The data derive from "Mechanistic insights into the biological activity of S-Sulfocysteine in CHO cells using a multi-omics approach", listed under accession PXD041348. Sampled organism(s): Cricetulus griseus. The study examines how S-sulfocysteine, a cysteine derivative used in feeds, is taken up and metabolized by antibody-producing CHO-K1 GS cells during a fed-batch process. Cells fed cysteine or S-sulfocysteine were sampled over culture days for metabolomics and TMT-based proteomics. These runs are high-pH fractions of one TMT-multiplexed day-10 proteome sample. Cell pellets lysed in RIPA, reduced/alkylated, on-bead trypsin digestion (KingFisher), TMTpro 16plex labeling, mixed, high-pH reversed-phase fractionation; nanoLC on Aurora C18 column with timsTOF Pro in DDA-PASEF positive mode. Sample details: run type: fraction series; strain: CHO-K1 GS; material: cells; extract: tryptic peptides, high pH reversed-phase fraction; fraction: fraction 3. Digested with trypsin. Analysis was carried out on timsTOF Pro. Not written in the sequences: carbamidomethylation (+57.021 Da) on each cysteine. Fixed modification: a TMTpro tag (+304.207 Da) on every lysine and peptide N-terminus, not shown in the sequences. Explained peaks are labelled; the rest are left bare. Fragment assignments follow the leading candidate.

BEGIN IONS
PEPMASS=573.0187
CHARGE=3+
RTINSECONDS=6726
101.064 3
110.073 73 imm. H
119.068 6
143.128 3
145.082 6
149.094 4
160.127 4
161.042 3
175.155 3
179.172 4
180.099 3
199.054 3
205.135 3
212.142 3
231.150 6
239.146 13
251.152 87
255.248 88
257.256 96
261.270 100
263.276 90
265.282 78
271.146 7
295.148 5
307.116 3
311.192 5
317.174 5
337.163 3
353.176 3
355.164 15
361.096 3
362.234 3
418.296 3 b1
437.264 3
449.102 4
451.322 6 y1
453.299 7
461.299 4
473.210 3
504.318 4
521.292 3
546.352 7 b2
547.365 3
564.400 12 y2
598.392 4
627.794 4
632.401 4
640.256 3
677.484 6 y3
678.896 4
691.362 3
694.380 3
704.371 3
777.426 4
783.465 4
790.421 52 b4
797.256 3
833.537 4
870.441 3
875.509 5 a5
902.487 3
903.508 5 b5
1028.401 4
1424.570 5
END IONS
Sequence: LQEDLHILK
Estimated confidence: secure, 99%
Modified residues: only the fixed ones
Molecular formula: C66[13C]14H135N15[15N]4O21
Intensity explained: 19%
Bond coverage: 7 of 8
Protein match: NFX1-type zinc finger-containing protein 1 (Znfx1, A0A8C2QJZ1)
Protein's organism: Cricetulus griseus
Stretches of unproven order: E3-D4